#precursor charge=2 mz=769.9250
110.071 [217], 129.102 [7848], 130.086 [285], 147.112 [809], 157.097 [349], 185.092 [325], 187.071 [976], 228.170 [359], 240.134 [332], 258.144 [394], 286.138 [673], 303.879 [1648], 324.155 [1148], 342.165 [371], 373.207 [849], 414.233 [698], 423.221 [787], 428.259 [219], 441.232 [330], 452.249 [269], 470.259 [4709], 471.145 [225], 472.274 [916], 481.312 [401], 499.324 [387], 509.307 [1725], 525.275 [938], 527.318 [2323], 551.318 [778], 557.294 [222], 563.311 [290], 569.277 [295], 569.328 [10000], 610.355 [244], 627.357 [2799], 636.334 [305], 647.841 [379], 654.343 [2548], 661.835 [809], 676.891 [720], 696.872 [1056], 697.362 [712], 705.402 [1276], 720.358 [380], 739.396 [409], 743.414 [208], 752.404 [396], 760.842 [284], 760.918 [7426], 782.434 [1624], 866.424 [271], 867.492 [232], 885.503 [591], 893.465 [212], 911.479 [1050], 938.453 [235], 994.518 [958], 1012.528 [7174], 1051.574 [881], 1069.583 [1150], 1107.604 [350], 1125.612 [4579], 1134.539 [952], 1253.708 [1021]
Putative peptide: EGVKITEKPSPPEK
Confidence: 99%
Other candidates: none found
Calculated mass: 1537.8352 Da; Mass error: +0.2 ppm; Intensity explained: 75%; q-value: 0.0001; Protein: Titin (TTN, Q8WZ42); Residues: 27294-27307; Precursor neutral mass: 1537.835 Da
Annotated peaks: 147.112 = y1, 373.207 = y3, 470.259 = y4, 557.294 = y5, 654.343 = y6, 782.434 = y7, 911.479 = y8, 1012.528 = y9, 1125.612 = y10, 563.311 = y10^2, 1253.708 = y11, 627.357 = y11^2, 676.891 = y12^2, 705.402 = y13^2, 187.071 = b2, 286.138 = b3, 414.233 = b4, 527.318 = b5, 885.503 = b8, 1069.583 = b10, 696.872 = b13^2, 129.102 = y1-H2O, 130.086 = y1-NH3, 452.249 = y4-H2O, 636.334 = y6-H2O, 893.465 = y8-H2O, 994.518 = y9-H2O, 1107.604 = y10-H2O, 509.307 = b5-H2O, 610.355 = b6-H2O, 739.396 = b7-H2O, 867.492 = b8-H2O, 1051.574 = b10-H2O, 258.144 = a3, 499.324 = a5, 760.918 = precursor-H2O^2, 157.097 = internal GV, 185.092 = internal PS, 228.170 = internal VK, 324.155 = internal PPE, 472.274 = internal KITE

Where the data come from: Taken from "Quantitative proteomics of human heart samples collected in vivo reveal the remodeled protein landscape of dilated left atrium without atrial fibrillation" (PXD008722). Material from Homo sapiens was analysed. Sample conditions: material: right atrium biopsy; clinical group: mitral valve regurgitation; fraction: 4. Proteins were proteolysed with trypsin. Measured on Q Exactive (HCD).